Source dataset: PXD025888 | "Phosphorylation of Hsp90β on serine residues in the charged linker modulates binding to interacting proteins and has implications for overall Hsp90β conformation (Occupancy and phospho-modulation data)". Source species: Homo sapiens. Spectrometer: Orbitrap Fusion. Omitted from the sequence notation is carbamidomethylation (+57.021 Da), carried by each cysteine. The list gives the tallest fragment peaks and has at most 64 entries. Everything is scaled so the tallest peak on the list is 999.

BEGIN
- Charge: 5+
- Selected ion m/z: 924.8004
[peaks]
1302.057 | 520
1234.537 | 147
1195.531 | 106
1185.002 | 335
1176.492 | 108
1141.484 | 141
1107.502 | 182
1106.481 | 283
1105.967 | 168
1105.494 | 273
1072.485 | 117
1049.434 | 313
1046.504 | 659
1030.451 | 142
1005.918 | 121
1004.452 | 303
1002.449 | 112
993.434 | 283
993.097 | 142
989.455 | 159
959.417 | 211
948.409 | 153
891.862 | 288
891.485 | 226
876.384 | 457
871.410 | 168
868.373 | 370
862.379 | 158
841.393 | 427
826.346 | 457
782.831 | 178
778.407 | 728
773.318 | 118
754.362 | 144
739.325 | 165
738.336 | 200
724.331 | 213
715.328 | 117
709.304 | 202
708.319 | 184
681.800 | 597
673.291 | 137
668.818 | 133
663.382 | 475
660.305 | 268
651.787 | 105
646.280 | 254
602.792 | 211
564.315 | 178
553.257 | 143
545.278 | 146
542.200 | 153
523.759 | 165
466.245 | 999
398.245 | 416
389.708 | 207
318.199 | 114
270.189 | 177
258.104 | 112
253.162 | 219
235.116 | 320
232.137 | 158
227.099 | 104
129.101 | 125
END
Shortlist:
- IRQPS[Phospho]VDLT[Phospho]DDDQTSSVPHSAISDIMSSDQETYSCKPHGR: tentative, 40%
- IRQPS[Phospho]VDLTDDDQTS[Phospho]SVPHSAISDIMSSDQETYSCKPHGR: speculative, 25%
- IRQPS[Phospho]VDLTDDDQTSS[Phospho]VPHSAISDIMSSDQETYSCKPHGR: speculative, 20%
- IRQPS[Phospho]VDLTDDDQT[Phospho]SSVPHSAISDIMSSDQETYSCKPHGR: speculative, 10%
From protein: Centrosomal protein of 170 kDa (CEP170, Q5SW79)
Assignments for the first candidate:
232.137,y2
235.116,int(PH)
253.162,b2-NH3
258.104,int(QE)
270.189,b2
389.708,b7-H3PO4^2
398.245,b3
466.245,y4
553.257,y9^2
564.315,b5-H3PO4
651.787,b11-H3PO4^2
663.382,b6-H3PO4
673.291,y11-NH3^2
681.800,y11^2
709.304,b12-H3PO4^2
739.325,y12^2
754.362,y6
773.318,b13-H3PO4^2
778.407,b7-H3PO4
782.831,y13^2
826.346,y14^2
841.393,y7
868.373,y23^3
876.384,b7
891.485,b8-H3PO4
891.862,y15^2
948.409,y16^2
959.417,y26^3
989.455,b8
993.097,y27^3
993.434,y27^3 iso1
1004.452,y8
1005.918,y17^2
1049.434,y18^2
1072.485,b9-H3PO4
1105.494,y9
1105.967,y19^2
1106.481,y19^2 iso1
1141.484,y20^2
1176.492,y21-NH3^2
1185.002,y21^2
1234.537,y10
1302.057,y23^2